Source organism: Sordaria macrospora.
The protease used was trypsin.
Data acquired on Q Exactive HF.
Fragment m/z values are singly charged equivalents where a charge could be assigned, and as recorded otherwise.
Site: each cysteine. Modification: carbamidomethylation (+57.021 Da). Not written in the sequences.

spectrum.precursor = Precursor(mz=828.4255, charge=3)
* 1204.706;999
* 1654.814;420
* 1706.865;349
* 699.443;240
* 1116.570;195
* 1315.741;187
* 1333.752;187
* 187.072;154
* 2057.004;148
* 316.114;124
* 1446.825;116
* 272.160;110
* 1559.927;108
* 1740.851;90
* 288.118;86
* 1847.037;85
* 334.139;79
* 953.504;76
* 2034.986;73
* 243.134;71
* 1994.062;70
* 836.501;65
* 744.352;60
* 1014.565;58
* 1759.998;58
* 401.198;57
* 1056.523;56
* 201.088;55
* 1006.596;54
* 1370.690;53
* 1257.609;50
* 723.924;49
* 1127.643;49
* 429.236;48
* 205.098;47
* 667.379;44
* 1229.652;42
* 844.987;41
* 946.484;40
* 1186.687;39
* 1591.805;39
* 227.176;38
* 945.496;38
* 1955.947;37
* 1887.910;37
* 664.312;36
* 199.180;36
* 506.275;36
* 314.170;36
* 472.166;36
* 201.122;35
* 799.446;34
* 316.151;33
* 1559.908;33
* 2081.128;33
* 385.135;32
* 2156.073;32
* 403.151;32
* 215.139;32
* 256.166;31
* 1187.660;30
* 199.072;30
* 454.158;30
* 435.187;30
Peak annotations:
y_6: 699.443
y_7 +H: 836.501
y_9 +GL: 1006.596
y_11 +PT: 1204.706
y_12 +E: 1333.752
y_12++: 667.379
y_13 +L: 1446.825
y_13++: 723.924
y_14 +L: 1559.908
y_15++ +E: 844.987
y_16 +A: 1759.998
y_17 +S: 1847.037
y_19 +SF: 2081.128
b_2 +DA: 187.072
b_3 +E: 316.114
b_4 +S: 403.151
y_11-H2O: 1186.687
y_12-H2O: 1315.741
b_4-H2O: 385.135
b_5-H2O: 472.166
a_3: 288.118
LL-CO internal: 199.180
AE internal: 201.088
TL internal: 215.139
LL internal: 227.176
EL internal: 243.134
TGL internal: 272.160
AEL internal: 314.170
FSAE internal: 435.187
PTGLH internal: 506.275
Sequence: DAESSFSAELLEPTGLHPTLQLK
Confidence: firm
Chemical formula: C110H175N27O38 | Theoretical neutral mass: 2482.2591 Da | Error: -1.8 ppm | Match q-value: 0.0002 | Source protein: Protein PBN1 (SMACR_08100, A0A8S8ZMP2) | Location: 291-313 | Protein's organism: Sordaria macrospora | Residues the ladder does not order: D1-A2, S5-F6, P13-T14, G15-L16, P18-K23